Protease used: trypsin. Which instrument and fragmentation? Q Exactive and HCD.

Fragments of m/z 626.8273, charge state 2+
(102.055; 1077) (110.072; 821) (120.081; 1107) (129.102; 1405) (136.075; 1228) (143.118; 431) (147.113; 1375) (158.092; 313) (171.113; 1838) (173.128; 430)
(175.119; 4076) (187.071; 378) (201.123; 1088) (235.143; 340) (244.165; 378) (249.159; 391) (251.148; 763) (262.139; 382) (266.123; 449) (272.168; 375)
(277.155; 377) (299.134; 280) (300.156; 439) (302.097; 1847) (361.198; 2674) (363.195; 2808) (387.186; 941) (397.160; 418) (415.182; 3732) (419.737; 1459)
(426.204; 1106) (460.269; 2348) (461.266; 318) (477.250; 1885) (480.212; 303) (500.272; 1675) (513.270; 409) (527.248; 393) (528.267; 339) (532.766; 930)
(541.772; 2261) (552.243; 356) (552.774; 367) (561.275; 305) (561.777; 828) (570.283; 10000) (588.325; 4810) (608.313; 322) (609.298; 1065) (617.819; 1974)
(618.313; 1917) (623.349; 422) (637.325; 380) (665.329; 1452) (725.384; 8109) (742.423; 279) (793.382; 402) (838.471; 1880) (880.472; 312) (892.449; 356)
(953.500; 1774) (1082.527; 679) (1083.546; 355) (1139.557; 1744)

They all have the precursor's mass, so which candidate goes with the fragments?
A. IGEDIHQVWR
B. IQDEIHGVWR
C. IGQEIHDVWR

A, that is, IGEDIHQVWR.

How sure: 99%
Peak assignments:
imm. E: 102.06
imm. H: 110.07
a2: 143.12
y1-NH3: 158.09
b2: 171.11
y1: 175.12
GE internal: 187.07
IH internal: 251.15
HQ internal: 266.12
b3: 300.16
GED internal: 302.10
y2: 361.20
y5++: 363.20
a4: 387.19
b4: 415.18
y6++: 419.74
y3: 460.27
y7++: 477.25
a5: 500.27
b5: 528.27
y8-H2O++: 532.77
y8++: 541.77
y9-H2O++: 561.28
y9++: 570.28
y4: 588.33
precursor-H2O++: 617.82
precursor-NH3++: 618.31
b6: 665.33
y5: 725.38
b7: 793.38
y6: 838.47
b8: 892.45
y7: 953.50
y8: 1082.53
y9: 1139.56